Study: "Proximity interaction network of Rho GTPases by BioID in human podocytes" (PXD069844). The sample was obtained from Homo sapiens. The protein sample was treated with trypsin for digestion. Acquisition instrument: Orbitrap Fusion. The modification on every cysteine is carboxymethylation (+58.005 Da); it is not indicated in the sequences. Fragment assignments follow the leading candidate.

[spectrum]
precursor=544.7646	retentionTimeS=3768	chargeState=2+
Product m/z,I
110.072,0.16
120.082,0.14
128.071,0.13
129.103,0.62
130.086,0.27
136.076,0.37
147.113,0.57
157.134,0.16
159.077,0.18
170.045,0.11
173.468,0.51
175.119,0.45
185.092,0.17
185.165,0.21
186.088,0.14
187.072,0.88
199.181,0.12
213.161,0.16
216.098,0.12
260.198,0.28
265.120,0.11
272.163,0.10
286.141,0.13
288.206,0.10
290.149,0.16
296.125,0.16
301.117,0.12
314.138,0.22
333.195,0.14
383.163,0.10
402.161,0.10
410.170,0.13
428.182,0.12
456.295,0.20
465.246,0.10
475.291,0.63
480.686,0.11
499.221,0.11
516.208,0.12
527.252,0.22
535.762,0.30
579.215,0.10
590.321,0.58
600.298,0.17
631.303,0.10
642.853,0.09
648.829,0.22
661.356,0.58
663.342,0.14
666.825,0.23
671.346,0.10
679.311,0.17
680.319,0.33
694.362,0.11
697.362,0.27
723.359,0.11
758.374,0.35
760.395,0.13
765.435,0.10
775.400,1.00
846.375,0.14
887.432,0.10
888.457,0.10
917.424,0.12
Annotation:
| m/z | ion |
|---|---|
| 147.113 | y1 |
| 260.198 | y2 |
| 475.291 | y4 |
| 590.321 | y5 |
| 661.356 | y6 |
| 775.400 | y7 |
| 128.071 | b1 |
| 185.092 | b2 |
| 314.138 | b3 |
| 428.182 | b4 |
| 499.221 | b5 |
| 129.103 | y1-H2O |
| 130.086 | y1-NH3 |
| 758.374 | y7-NH3 |
| 887.432 | y8-NH3 |
| 296.125 | b3-H2O |
| 410.170 | b4-H2O |
| 286.141 | a3 |
| 535.762 | parent-H2O^2+ |
| 301.117 | GEN internal |
Proposed sequence: [+27.9949]-VGENADSQIK
Confidence: high, 90%
Elemental formula: C44H73N13O19
Cleavages seen: 8 of 9
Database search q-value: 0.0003
Taxon: Homo sapiens
Precursor neutral mass: 1087.515 Da
Residues the ladder does not order: S7-Q8